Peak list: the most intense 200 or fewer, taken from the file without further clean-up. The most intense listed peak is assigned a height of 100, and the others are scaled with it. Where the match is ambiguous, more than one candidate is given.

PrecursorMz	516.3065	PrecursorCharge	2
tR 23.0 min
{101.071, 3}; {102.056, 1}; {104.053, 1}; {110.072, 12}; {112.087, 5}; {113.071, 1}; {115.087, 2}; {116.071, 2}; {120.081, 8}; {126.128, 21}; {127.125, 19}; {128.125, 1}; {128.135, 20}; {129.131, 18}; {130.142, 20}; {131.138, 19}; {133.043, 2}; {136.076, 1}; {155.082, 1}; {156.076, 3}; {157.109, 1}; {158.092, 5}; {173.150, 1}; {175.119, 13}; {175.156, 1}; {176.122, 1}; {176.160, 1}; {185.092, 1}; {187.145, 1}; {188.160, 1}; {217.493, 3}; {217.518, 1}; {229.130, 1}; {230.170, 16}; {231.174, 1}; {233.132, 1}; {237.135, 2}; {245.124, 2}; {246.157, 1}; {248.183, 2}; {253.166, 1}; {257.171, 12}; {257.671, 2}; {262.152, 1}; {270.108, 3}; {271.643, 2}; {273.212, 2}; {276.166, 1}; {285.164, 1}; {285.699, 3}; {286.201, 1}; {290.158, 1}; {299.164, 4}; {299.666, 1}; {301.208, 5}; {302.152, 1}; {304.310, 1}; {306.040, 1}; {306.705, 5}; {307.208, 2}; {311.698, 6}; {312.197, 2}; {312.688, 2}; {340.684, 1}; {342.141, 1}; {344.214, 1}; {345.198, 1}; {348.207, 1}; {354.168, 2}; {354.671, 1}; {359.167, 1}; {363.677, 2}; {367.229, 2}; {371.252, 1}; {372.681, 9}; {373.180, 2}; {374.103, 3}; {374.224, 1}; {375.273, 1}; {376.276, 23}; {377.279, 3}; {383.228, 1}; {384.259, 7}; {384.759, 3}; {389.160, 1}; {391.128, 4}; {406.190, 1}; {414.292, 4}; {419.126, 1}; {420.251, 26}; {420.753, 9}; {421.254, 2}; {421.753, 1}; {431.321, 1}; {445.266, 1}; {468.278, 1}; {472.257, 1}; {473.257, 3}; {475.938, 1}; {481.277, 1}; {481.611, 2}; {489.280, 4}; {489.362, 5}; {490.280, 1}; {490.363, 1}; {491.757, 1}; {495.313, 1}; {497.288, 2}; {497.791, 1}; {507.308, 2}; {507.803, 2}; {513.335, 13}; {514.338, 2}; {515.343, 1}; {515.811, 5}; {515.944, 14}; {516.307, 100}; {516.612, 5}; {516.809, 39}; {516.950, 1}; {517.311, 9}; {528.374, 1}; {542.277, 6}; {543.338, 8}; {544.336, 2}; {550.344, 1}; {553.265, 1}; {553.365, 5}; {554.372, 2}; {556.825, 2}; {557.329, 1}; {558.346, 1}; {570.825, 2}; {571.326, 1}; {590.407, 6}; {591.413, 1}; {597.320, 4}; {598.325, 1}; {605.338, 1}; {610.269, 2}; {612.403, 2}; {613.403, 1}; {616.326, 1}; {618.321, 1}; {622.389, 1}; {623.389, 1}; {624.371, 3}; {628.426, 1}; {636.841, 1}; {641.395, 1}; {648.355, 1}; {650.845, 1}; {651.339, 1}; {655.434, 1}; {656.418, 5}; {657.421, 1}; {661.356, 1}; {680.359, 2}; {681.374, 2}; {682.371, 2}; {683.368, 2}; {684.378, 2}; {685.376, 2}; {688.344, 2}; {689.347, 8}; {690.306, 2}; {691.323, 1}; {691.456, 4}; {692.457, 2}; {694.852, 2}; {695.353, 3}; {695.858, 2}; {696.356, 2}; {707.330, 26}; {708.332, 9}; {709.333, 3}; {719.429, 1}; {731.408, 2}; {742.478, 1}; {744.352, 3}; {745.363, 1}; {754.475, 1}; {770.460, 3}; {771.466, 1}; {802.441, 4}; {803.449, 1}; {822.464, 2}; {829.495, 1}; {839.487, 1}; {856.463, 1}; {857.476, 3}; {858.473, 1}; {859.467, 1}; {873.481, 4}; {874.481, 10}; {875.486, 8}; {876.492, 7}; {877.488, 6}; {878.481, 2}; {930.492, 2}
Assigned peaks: y1 +R (175.12) | y2 +S (262.15) | y4 +LN (489.28) | y5 +E (618.32) | y6 +L (731.41) | b1 +[TMT6plex]-A (301.21) | b2 +L (414.29) | b3 +E (543.34) | b4 +L (656.42) | b5 +N (770.46) | y1-H2O (157.11) | y1-NH3 (158.09) | y2-NH3 (245.12) | y3-NH3 (359.17) | y4-NH3 (472.26) | b6-H2O (839.49) | a1 (273.21) | a4 (628.43) | precursor-H2O^2+ (507.31) | precursor^2+ (516.31) | imm E (102.06) | imm R-NH3 (112.09) | cleaved tag (230.17) | tag reporter (126.13) | tag reporter (127.13) | tag reporter (128.13) | tag reporter (128.14) | tag reporter (129.13) | tag reporter (130.14) | tag reporter (131.14) | y1 isotope (176.12) | cleaved tag isotope (231.17) | y4 isotope (490.28) | precursor^2+ isotope (516.81) | precursor^2+ 2nd isotope (517.31) | b4 isotope (657.42) | b5 isotope (771.47)
Best candidate: [TMT6plex]-ALELNSR (99%)
PTMs: a TMT 6/10/11-plex tag on the N-terminus
Elemental formula: C41[13C]4H79N12[15N]O14
Calculated mass: 1030.5974 Da
Precursor error: +1.0 ppm
Bonds covered: 6 of 6
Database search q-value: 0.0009
Neutral mass: 1030.598 Da
Stretches of unproven order: none

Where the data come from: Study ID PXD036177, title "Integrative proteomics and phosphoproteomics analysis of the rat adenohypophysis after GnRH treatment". Species of origin: Rattus norvegicus. Sample details: material: adenohypophysis; multiplexed conditions: negative control and GnRH (gonadorelin) treated. The protease here was trypsin. Mass spectrometer: Q Exactive HF. Fragmentation method: HCD.